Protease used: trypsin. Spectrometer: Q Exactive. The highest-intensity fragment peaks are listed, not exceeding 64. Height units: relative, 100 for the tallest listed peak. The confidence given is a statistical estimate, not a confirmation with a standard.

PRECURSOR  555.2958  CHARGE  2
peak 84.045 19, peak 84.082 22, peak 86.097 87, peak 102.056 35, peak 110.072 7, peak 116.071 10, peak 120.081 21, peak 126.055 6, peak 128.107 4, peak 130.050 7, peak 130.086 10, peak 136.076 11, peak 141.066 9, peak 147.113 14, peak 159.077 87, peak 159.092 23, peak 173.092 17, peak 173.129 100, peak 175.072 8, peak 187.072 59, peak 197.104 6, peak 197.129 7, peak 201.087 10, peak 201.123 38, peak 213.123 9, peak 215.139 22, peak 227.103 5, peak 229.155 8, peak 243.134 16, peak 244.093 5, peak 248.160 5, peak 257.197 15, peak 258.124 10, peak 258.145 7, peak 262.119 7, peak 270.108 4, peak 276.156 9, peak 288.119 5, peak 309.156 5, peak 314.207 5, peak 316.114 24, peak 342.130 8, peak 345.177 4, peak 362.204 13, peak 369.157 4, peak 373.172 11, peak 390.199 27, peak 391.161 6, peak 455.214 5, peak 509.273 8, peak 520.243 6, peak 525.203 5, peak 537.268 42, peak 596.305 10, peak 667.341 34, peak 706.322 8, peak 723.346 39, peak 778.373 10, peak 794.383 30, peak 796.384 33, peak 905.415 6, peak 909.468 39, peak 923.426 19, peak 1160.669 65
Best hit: SILEASFNTK
Confidence in the match: 99%
Chemical formula: C49H80N12O17; Precursor error: +0.5 ppm; Matched intensity: 43%; Bond coverage: 8 of 9; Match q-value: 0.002; Order not shown by the fragments: S1-I2
Peak annotations:
peak 84.045 19 imm. E-H2O, peak 84.082 22 imm. K-NH3, peak 86.097 87 imm. L/I, peak 102.056 35 imm. E, peak 110.072 7 none, peak 116.071 10 none, peak 120.081 21 imm. F, peak 126.055 6 none, peak 128.107 4 none, peak 130.050 7 none, peak 130.086 10 y(1)-NH3, peak 136.076 11 none, peak 141.066 9 none, peak 147.113 14 y(1), peak 159.077 87 none, peak 159.092 23 none, peak 173.092 17 none, peak 173.129 100 a(2), peak 175.072 8 none, peak 187.072 59 none, peak 197.104 6 none, peak 197.129 7 none, peak 201.087 10 none, peak 201.123 38 b(2), peak 213.123 9 none, peak 215.139 22 none, peak 227.103 5 none, peak 229.155 8 none, peak 243.134 16 none, peak 244.093 5 none, peak 248.160 5 y(2), peak 257.197 15 none, peak 258.124 10 none, peak 258.145 7 none, peak 262.119 7 none, peak 270.108 4 internal EAS-H2O, peak 276.156 9 none, peak 288.119 5 internal EAS, peak 309.156 5 none, peak 314.207 5 b(3), peak 316.114 24 none, peak 342.130 8 none, peak 345.177 4 y(3)-NH3, peak 362.204 13 y(3), peak 369.157 4 none, peak 373.172 11 none, peak 390.199 27 none, peak 391.161 6 none, peak 455.214 5 none, peak 509.273 8 y(4), peak 520.243 6 none, peak 525.203 5 none, peak 537.268 42 none, peak 596.305 10 y(5), peak 667.341 34 y(6), peak 706.322 8 none, peak 723.346 39 none, peak 778.373 10 y(7)-H2O, peak 794.383 30 none, peak 796.384 33 y(7), peak 905.415 6 none, peak 909.468 39 y(8), peak 923.426 19 none, peak 1160.669 65 none